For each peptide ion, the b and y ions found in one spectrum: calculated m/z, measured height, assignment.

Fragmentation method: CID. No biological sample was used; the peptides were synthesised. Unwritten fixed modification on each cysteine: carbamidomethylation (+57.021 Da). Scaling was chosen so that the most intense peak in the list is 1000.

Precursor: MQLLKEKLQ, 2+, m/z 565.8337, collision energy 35
259.1526 <8> y4++, 260.1064 <761> b2, 260.1605 <761> y2, 323.2001 <23> y5++, 372.2097 <12> b6++,
373.1904 <573> b3, 379.7422 <11> y6++, 388.2554 <126> y3, 436.2571 <351> b7++, 436.2842 <351> y7++,
486.2745 <128> b4, 492.7992 <225> b8++, 500.3135 <207> y8++, 517.2980 <329> y4, 614.3694 <27> b5,
645.3930 <594> y5, 743.4120 <119> b6, 758.4771 <616> y6, 871.5070 <1000> b7, 871.5612 <1000> y7,
984.5911 <437> b8, 999.6197 <31> y8

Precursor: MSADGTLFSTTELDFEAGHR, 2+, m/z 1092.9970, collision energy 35
312.1779 <8> y2, 369.1993 <61> y3, 405.1439 <21> b4, 440.2365 <156> y4, 462.1653 <6> b5,
563.2130 <12> b6, 569.2791 <128> y5, 638.3018 <4> y11++, 676.2971 <40> b7, 681.8179 <14> y12++,
716.3475 <516> y6, 755.3521 <35> y13++, 811.8941 <48> y14++, 823.3655 <52> b8, 831.3744 <414> y7,
890.9286 <689> y16++, 910.3975 <30> b9, 944.4584 <360> y8, 983.9607 <128> y18++, 1005.9411 <17> b19++,
1011.4452 <30> b10, 1073.5011 <228> y9, 1112.4928 <17> b11, 1174.5487 <398> y10, 1241.5354 <38> b12,
1275.5964 <332> y11, 1354.6195 <38> b13, 1362.6284 <1000> y12, 1469.6465 <184> b14, 1509.6969 <757> y13,
1616.7148 <28> b15, 1622.7809 <229> y14, 1723.8286 <31> y15, 1745.7574 <31> b16, 1780.8501 <35> y16,
1816.7946 <21> b17, 1895.8770 <4> y17, 1966.9141 <5> y18

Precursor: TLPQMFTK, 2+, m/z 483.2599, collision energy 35
147.1128 <5> y1, 215.1390 <271> b2, 248.1605 <3> y2, 312.1918 <3> b3, 376.1940 <1000> y6++,
395.2289 <2> y3, 432.7360 <2> y7++, 440.2504 <5> b4, 526.2694 <7> y4, 571.2908 <2> b5,
654.3279 <7> y5, 718.3593 <7> b6, 751.3807 <792> y6, 819.4069 <13> b7, 864.4648 <1> y7

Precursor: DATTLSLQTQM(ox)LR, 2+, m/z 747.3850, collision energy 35
288.1190 <131> b3, 288.2030 <131> y2, 389.1667 <27> b4, 435.2384 <280> y3, 453.2473 <6> y7++,
502.2508 <182> b5, 553.3054 <162> y9++, 563.2970 <350> y4, 589.2828 <138> b6, 603.8292 <172> y10++,
654.3530 <103> y11++, 664.3447 <660> y5, 689.8716 <8> y12++, 702.3668 <156> b7, 792.4033 <696> y6,
830.4254 <162> b8, 905.4873 <366> y7, 931.4731 <184> b9, 992.5193 <1000> y8, 1059.5317 <111> b10,
1105.6034 <164> y9, 1206.5671 <151> b11, 1206.6511 <151> y10, 1307.6987 <2> y11, 1319.6511 <154> b12,
1378.7358 <1> y12

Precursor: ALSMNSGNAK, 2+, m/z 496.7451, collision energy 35
147.1128 <10> y1, 185.1284 <187> b2, 218.1499 <24> y2, 272.1605 <72> b3, 295.6483 <5> y6++,
332.1928 <19> y3, 361.1685 <6> y7++, 389.2143 <56> y4, 403.2010 <27> b4, 404.6845 <259> y8++,
461.2266 <53> y9++, 476.2463 <105> y5, 517.2439 <38> b5, 590.2892 <201> y6, 604.2759 <23> b6,
661.2974 <8> b7, 721.3298 <128> y7, 775.3403 <22> b8, 808.3618 <1000> y8, 846.3774 <25> b9,
921.4459 <3> y9

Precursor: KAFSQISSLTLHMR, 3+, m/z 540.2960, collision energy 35
175.1190 <89> y1, 200.1394 <9> b2, 222.1128 <32> y3++, 278.6548 <14> y4++, 306.1594 <57> y2,
329.1787 <73> y5++, 338.1949 <49> b6++, 347.2078 <19> b3, 381.7109 <67> b7++, 385.7207 <26> y6++,
425.2269 <13> b8++, 429.2367 <100> y7++, 434.2398 <63> b4, 443.2184 <255> y3, 472.7527 <158> y8++,
529.2948 <208> y9++, 532.2928 <531> b10++, 556.3024 <204> y4, 562.2984 <69> b5, 588.8348 <90> b11++,
593.3240 <81> y10++, 636.8401 <139> y11++, 657.3501 <355> y5, 657.3643 <355> b12++, 675.3824 <103> b6,
710.3743 <463> y12++, 722.8845 <104> b13++, 745.8928 <1000> y13++, 762.4145 <56> b7, 770.4341 <51> y6,
849.4465 <86> b8, 857.4662 <101> y7, 944.4982 <82> y8, 962.5306 <22> b9, 1057.5823 <18> y9,
1063.5782 <14> b10, 1176.6624 <12> b11, 1185.6409 <4> y10, 1272.6729 <2> y11

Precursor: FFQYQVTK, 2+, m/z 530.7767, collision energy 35
248.1605 <54> y2, 295.1441 <278> b2, 347.2289 <63> y3, 383.7083 <53> y6++, 423.2027 <132> b3,
457.2425 <70> y7++, 475.2875 <83> y4, 586.2660 <39> b4, 638.3508 <461> y5, 714.3246 <39> b5,
766.4094 <1000> y6, 813.3930 <71> b6, 913.4778 <62> y7, 914.4407 <89> b7

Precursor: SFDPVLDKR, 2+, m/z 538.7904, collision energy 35
175.1190 <61> y1, 235.1077 <137> b2, 266.1661 <2> y4++, 303.2139 <600> y2, 315.7003 <16> y5++,
350.1347 <260> b3, 364.2267 <1000> y6++, 418.2408 <68> y3, 421.7402 <407> y7++, 447.1874 <14> b4,
495.2744 <44> y8++, 531.3250 <139> y4, 546.2559 <20> b5, 630.3933 <65> y5, 659.3399 <42> b6,
727.4461 <888> y6, 774.3668 <290> b7, 842.4730 <258> y7, 902.4618 <5> b8, 989.5414 <1> y8

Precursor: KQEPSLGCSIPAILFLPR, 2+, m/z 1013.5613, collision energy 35
385.2558 <37> y3, 386.2034 <60> b3, 483.2562 <14> b4, 494.2318 <9> b9++, 520.3368 <8> y9++,
532.3242 <80> y4, 563.8528 <3> y10++, 570.2882 <20> b5, 599.3002 <6> b11++, 634.8188 <13> b12++,
645.4083 <217> y5, 672.3788 <9> y12++, 683.3723 <87> b6, 691.3608 <4> b13++, 740.3937 <31> b7,
747.9029 <17> b14++, 758.4923 <34> y6, 772.4369 <19> y14++, 820.9633 <220> y15++, 821.4371 <220> b15++,
829.5294 <44> y7, 877.9791 <111> b16++, 885.4846 <58> y16++, 900.4244 <68> b8, 926.5055 <1000> b17++,
926.5822 <1000> y8, 949.5139 <179> y17++, 987.4564 <67> b9, 1039.6663 <105> y9, 1100.5405 <227> b10,
1126.6982 <186> y10, 1197.5933 <5> b11, 1268.6304 <36> b12, 1286.7289 <131> y11, 1343.7504 <470> y12,
1381.7144 <132> b13, 1456.8345 <75> y13, 1494.7985 <46> b14, 1543.8665 <31> y14, 1640.9193 <561> y15,
1641.8669 <366> b15, 1754.9509 <75> b16, 1769.9619 <85> y16, 1852.0037 <9> b17, 1898.0204 <4> y17

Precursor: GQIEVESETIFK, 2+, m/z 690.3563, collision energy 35
294.1812 <169> y2, 299.1714 <199> b3, 407.2653 <141> y3, 427.2187 <25> y7++, 428.2140 <275> b4,
476.7529 <43> y8++, 508.3130 <282> y4, 527.2824 <342> b5, 541.2742 <57> y9++, 597.8163 <820> y10++,
637.3555 <251> y5, 656.3250 <446> b6, 661.8455 <249> y11++, 724.3876 <422> y6, 743.3570 <91> b7,
853.4302 <1000> y7, 872.3996 <168> b8, 952.4986 <722> y8, 973.4473 <73> b9, 1081.5411 <838> y9,
1086.5314 <178> b10, 1194.6252 <525> y10, 1233.5997 <120> b11